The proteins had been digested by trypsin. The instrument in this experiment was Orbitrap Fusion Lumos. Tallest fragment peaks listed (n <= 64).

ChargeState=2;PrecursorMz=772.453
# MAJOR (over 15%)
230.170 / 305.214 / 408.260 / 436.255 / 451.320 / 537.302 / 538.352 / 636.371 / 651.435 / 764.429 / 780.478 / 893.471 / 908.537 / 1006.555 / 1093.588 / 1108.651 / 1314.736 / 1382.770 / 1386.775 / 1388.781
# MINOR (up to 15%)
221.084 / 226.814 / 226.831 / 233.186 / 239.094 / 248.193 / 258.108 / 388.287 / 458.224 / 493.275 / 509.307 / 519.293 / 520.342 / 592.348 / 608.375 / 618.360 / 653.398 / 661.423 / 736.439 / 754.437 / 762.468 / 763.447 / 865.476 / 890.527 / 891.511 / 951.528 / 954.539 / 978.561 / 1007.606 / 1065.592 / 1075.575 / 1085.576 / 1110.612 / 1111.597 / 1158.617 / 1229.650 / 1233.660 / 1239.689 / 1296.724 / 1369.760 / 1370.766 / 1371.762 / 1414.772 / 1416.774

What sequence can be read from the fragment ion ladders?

The neutral mass is 1542.891 Da for the 2+ precursor at m/z 772.453.

Start at 19.018 (water plus a proton) and follow the y series from the C-terminus:
y1 451.320: +432.302 = K(+304.21)
y2 538.352: +87.032 = S
y3 651.435: +113.083 = L/I
y4 780.478: +129.043 = E
y5 908.537: +128.059 = Q
y6 1007.606: +99.069 = V
y7 1108.651: +101.045 = T
MH+ exceeds the last y ion by 435.25, corresponding to M with the terminal +304.21

b series, reading in from the N-terminus, initial value a proton (1.007):
b1 436.255: +435.248 = M with the terminal +304.21
b2 537.302: +101.047 = T
b3 636.371: +99.069 = V
b4 764.429: +128.058 = Q
b5 893.471: +129.042 = E
b6 1006.555: +113.084 = L/I
b7 1093.588: +87.033 = S
From: last b ion; to: whole peptide (MH+ - H2O); difference: 432.30 = K(+304.21)

[+304.2071]-MTVQELSK[+304.2071] is the matched peptide, and its calculated mass is 1542.894 Da. These steps cannot tell L from I.

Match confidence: 99%
Marked peaks:
- y1+, 451.320
- y2+, 538.352
- y3+, 651.435
- y4+, 780.478
- y5+, 908.537
- y6+, 1007.606
- y7+, 1108.651
- b1+, 436.255
- b2+, 537.302
- b3+, 636.371
- b4+, 764.429
- b5+, 893.471
- b6+, 1006.555
- b7+, 1093.588
- y2-H2O+, 520.342
- y4-H2O+, 762.468
- y5-H2O+, 890.527
- y5-NH3+, 891.511
- b2-H2O+, 519.293
- b3-H2O+, 618.360
- b7-H2O+, 1075.575
- a1+, 408.260
- a2+, 509.307
- a3+, 608.375
- a4+, 736.439
- a5+, 865.476
- a6+, 978.561
- a7+, 1065.592
- p-H2O++, 763.447
- int. QE, 258.108
- int. TVQE, 458.224
- intact tag, 305.214